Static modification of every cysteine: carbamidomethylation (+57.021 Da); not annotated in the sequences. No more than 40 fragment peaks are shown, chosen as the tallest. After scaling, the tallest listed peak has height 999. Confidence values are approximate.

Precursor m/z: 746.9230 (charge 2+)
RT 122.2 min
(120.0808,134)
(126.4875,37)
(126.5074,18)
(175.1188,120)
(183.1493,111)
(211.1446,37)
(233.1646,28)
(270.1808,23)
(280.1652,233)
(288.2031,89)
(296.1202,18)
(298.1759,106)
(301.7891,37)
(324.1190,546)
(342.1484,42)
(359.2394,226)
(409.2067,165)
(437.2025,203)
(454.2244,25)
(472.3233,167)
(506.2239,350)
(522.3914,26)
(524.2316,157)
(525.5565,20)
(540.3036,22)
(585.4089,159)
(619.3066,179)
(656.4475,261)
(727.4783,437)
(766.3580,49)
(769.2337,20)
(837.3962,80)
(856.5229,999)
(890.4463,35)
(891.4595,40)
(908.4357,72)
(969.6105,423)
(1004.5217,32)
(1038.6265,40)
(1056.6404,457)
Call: (-18.01)-EDPLSLEAALIAIR [75%]
Neutral mass: 1491.831 Da
Ions assigned:
- y1, 175.12
- y2, 288.20
- y3, 359.24
- y4, 472.32
- y5, 585.41
- y6, 656.45
- y7, 727.48
- y8, 856.52
- y9, 969.61
- y10, 1056.64
- b3, 324.12
- b4, 437.20
- b5, 524.23
- b7, 766.36
- b8, 837.40
- b9, 908.44
- y10-H2O, 1038.63
- b5-H2O, 506.22
- b6-H2O, 619.31
- a3, 296.12
- a4, 409.21
- internal-PL-CO, 183.15
- internal-PL, 211.14
- internal-PLS-H2O, 280.17
- internal-PLS, 298.18
- internal-PLSLE, 540.30

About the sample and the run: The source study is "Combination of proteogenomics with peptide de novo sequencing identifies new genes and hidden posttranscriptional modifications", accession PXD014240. organism=Sordaria macrospora. Experimental condition: strain: R19027 (wild type); genotype: wild type; genome: PRJNA391581; material: mycelium; time: 7 days; medium: BMM liquid medium; method: trypsin digestion, pH 8. Enzyme used for proteolysis: trypsin.